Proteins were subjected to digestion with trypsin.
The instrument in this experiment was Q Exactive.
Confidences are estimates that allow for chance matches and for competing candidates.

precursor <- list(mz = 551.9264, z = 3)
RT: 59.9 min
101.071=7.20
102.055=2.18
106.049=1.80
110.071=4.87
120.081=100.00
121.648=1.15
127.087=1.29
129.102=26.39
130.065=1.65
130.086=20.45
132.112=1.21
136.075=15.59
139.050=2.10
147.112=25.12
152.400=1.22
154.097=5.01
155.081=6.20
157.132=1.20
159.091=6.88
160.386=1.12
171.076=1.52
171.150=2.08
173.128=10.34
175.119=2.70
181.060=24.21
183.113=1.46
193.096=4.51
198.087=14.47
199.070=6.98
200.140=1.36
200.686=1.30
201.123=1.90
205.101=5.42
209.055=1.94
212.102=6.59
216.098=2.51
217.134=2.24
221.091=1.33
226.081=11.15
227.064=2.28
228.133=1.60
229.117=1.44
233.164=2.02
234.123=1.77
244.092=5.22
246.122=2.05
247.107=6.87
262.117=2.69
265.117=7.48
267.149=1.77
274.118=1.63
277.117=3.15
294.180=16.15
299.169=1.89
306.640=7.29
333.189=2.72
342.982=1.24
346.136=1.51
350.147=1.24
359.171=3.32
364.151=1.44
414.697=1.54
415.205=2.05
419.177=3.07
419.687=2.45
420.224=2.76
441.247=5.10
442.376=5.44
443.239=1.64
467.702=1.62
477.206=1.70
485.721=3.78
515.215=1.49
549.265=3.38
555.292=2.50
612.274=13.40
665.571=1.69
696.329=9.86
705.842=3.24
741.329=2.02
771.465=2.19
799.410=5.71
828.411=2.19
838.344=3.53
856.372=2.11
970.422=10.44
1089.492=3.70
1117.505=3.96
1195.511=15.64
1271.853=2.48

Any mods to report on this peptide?
The answer is no.

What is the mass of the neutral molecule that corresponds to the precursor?
1652.757 Da, where the mass equals 3 times (m/z − 1.00728).

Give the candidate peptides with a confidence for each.
1. QDPNERDPFNFFK | 0.99

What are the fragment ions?
101.071 = a(1); 102.055 = imm(E); 120.081 = imm(F); 129.102 = y(1)-H2O; 130.086 = y(1)-NH3; 147.112 = y(1); 212.102 = int PN; 216.098 = a(2); 226.081 = b(2)-H2O; 227.064 = b(2)-NH3; 234.123 = int FN-CO; 244.092 = b(2); 262.117 = int FN; 294.180 = y(2); 359.171 = int PFN; 419.177 = b(7)-H2O^2; 441.247 = y(3); 467.702 = b(8)-H2O^2; 555.292 = y(4); 612.274 = int PNERD; 705.842 = y(11)^2; 799.410 = y(6); 1195.511 = b(10)-H2O

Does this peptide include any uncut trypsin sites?
It contains 1, located after R6.

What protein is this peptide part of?
ATP-dependent zinc metalloprotease FtsH (ftsH, A0AA87TEG4, Treponema medium), residues 10 to 22.

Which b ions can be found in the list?
b2.